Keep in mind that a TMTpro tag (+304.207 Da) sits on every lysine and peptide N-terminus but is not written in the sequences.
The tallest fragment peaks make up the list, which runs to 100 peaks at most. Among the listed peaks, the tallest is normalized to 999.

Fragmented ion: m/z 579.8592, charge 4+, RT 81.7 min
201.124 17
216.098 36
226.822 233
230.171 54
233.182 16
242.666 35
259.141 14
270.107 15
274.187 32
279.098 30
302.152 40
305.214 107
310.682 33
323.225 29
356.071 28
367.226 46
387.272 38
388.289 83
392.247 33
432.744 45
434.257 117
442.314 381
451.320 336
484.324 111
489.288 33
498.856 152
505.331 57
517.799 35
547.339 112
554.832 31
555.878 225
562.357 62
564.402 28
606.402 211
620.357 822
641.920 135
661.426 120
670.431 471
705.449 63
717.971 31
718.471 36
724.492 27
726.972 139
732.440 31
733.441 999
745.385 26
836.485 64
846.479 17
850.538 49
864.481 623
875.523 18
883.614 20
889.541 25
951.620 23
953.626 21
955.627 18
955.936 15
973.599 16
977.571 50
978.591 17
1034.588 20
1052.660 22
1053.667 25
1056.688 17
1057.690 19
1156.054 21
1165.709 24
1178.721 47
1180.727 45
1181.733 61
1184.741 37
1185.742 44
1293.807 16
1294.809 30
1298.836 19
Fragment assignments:
- y1, 451.32
- y2, 883.61
- y2 2+, 442.31
- y3 2+, 498.86
- y4 2+, 555.88
- y5 2+, 606.40
- y6 2+, 641.92
- y7 2+, 670.43
- y8 2+, 726.97
- b1, 392.25
- b2, 505.33
- b3, 620.36
- b4, 733.44
- b5, 864.48
- b6, 977.57
- b7, 1034.59
- y7-H2O 2+, 661.43
- y8-H2O 2+, 717.97
- b5-H2O, 846.48
- a4, 705.45
- a5, 836.49
- TN internal, 216.10
- MLG internal, 302.15
- intact tag, 305.21
- y8-H2O 2+ 13C, 718.47
Peptide call: SLDLMLGATNLKK
Probability correct: 0.99
Monoisotopic mass: 2315.4068 Da
Mass error: +0.4 ppm
Matched intensity: 72%
Cleavages seen: 12 of 12
Measured neutral mass: 2315.408 Da

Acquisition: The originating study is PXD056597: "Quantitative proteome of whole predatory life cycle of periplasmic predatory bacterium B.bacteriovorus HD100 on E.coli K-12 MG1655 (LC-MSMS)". Species: Bdellovibrio bacteriovorus HD100. Experimental condition: strain: HD100 and K-12 MG1655; material: cell pellet; genotype: wild type; medium: Ca/HEPES buffer. Enzyme: trypsin. The mass spectrometer used for acquisition was Orbitrap Fusion Lumos.